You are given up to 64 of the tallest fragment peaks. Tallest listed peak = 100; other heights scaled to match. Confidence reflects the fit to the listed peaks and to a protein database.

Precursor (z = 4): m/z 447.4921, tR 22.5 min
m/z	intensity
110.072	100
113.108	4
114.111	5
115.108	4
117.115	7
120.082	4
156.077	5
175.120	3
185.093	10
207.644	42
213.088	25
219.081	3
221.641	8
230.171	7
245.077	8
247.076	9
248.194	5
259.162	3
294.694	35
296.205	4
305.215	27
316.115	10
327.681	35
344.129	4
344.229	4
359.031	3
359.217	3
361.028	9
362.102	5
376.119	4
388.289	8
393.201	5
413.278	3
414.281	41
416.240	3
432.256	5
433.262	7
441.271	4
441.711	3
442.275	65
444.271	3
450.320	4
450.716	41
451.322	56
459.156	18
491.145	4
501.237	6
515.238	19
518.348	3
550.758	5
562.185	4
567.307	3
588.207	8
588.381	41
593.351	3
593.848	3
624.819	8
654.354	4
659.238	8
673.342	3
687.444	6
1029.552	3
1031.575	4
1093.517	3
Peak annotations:
imm. H	110.072
int PD-CO	185.093
int PD	213.088
int DM-CO	219.081
b1 2+	221.641
int DE	245.077
int DM	247.076
y2 2+	294.694
intact tag	305.215
int DEA	316.115
b3 2+	327.681
int PDM	344.129
y3 2+	344.229
int DMD	362.102
int MDE	376.119
b4 2+	393.201
a1	414.281
b5-H2O 2+	441.711
b1	442.275
y5 2+	444.271
b5 2+	450.716
y1	451.322
int PDMD	459.156
int DMDE	491.145
b6 2+	515.238
b7 2+	550.758
y7 2+	567.307
y2	588.381
y8 2+	624.819
b3	654.354
int PDMDEA	659.238
y9 2+	673.342
y3	687.444
Top candidate: (tmtpro)-HPDMDEAVHK(tmtpro) (confidence 99%)
Molecular formula: C65[13C]14H125N17[15N]4O23S | Mass error: +3.6 ppm | Bond coverage: 9 of 9 | Protein match: SH3 and multiple ankyrin repeat domains protein 1 (Shank1, D3YZU1) | Position in protein: 759-768 | Taxon: Mus musculus | Measured neutral mass: 1785.939 Da | Order taken from the database: none

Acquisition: The sample comes from Mus musculus. Sample conditions: material: medial prefrontal cortex. Digestion enzyme: trypsin. Measured on Orbitrap Fusion Lumos.